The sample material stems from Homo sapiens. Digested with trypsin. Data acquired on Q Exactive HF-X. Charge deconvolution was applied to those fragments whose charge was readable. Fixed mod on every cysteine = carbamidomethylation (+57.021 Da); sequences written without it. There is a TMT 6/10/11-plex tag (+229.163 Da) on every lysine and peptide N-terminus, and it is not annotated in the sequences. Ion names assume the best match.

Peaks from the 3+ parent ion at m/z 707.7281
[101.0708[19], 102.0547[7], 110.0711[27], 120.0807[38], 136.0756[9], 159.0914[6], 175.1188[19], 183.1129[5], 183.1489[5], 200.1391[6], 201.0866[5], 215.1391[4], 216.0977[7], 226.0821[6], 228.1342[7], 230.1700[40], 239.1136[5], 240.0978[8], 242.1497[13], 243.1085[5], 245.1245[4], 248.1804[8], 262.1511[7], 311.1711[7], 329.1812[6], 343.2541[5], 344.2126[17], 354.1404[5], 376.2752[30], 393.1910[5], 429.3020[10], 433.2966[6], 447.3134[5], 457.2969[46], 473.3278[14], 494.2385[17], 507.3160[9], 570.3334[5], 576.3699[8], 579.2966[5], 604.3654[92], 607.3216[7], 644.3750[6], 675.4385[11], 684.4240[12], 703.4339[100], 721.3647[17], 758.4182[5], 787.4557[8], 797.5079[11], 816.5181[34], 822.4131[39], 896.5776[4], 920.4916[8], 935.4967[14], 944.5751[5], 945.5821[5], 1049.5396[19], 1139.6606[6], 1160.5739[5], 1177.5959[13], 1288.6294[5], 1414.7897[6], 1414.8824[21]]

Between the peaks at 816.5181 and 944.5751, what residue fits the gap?
A difference of 128.0570 is observed; it matches glutamine (Q), residue mass 128.0586.

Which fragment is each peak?
101.07 imm Q, 120.08 imm F, 175.12 y1, 200.14 NL-CO internal, 215.14 LT internal, 216.10 TN internal, 228.13 NL internal, 230.17 tag ion, 242.15 LQ internal, 243.11 QN internal, 245.12 y2-NH3, 262.15 y2, 311.17 NLT-H2O internal, 329.18 NLT internal, 344.21 b1, 393.19 y3, 429.30 a2, 457.30 b2, 494.24 y4, 576.37 a3, 604.37 b3, 607.32 y5, 675.44 a4, 703.43 b4, 721.36 y6, 816.52 b5, 822.41 y7, 935.50 y8, 944.58 b6, 945.58 b6 13C, 1049.54 y9, 1160.57 y10-NH3, 1177.60 y10, 1288.63 y11-NH3

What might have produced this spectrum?
NIFVLQQNLTNITMSR (prob. 99%)

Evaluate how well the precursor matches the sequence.
The calculated m/z comes out at 707.7278, for an error of +0.5 ppm.

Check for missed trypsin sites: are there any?
Zero.

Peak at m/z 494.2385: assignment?
m/z 494.2385 is y4: the last 4 residues (TMSR), charge 1+.